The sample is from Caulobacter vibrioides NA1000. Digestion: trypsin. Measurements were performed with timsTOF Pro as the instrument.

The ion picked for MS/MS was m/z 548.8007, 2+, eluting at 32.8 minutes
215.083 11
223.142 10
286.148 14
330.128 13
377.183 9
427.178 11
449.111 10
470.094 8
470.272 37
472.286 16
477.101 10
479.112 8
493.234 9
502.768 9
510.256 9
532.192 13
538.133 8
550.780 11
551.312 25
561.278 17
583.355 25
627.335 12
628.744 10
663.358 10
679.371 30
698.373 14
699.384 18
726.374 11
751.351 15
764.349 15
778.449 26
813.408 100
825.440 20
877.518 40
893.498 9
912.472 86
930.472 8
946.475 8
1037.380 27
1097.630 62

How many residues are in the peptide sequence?
10 residues long.

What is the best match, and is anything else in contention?
ALVDDLPTPR
Estimated confidence: almost certain

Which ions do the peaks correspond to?
330.128 int(VDD), 470.272 y_4, 583.355 y_5, 627.335 b_6, 698.373 y_6, 813.408 y_7, 825.440 b_8, 912.472 y_8